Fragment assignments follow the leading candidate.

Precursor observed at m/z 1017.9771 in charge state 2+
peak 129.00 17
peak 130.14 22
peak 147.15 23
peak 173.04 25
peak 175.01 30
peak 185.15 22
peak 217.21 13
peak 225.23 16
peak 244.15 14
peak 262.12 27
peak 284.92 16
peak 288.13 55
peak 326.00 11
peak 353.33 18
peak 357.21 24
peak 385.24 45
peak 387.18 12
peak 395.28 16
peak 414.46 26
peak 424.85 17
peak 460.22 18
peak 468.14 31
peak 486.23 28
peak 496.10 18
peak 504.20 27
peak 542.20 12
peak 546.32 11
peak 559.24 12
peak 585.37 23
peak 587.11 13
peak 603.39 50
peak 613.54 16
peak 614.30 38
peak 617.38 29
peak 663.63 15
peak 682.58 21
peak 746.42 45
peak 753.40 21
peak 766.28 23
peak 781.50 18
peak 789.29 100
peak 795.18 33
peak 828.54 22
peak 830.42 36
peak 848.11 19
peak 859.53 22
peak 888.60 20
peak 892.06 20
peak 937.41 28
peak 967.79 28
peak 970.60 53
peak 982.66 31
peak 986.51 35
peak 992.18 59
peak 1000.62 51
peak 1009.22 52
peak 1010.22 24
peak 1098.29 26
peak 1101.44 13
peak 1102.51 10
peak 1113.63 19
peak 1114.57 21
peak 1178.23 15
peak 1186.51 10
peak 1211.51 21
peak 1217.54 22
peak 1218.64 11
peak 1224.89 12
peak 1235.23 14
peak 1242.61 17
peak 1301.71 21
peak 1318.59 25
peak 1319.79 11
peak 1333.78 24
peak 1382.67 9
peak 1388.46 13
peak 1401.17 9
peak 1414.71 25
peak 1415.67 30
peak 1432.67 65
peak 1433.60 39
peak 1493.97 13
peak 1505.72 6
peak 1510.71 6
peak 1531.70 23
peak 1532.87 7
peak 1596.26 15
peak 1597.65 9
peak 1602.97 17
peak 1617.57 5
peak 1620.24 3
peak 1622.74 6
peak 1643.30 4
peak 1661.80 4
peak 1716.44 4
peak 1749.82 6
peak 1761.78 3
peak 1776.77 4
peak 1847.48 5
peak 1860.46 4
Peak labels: 1432.67 y12; 288.13 b3; 1009.22 precursor-18^2; 603.39 b6; 746.42 y6; 1433.60 y12 M+1; 1415.67 y12-17; 617.38 y5; 486.23 b5-18; 262.12 y2; 504.20 b5; 173.04 b2; 1318.59 y11; 1414.71 y12-18; 357.21 y3-18 or b4-18; 1531.70 y13; 147.15 y1; 1217.54 y10; 859.53 y7; 130.14 y1-17; 244.15 y2-18; 1218.64 y10 M+1; 1532.87 y13 M+1
Ranked matches:
  TADSEVNTDQDIEKNLDK 99%
Mods: none
Molecular formula: C82H135N23O37
Theoretical neutral mass: 2033.9389 Da
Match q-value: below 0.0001
From protein: RING finger protein 214 (RNF214, Q8ND24)
Protein positions: 211-228
Protein's organism: Homo sapiens
Measured neutral mass: 2033.940 Da

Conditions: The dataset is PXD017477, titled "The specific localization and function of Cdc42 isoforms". Organism: Homo sapiens. The sample: strain: HEK; material: cell lysate; extract: GFP-Trap immunoprecipitation, on-bead trypsin/LysC digest; time: 2 days after transfection. The protease here was trypsin. Spectra from Orbitrap Fusion, fragmentation method HCD. The fragment scans are low resolution (about ±0.5 m/z).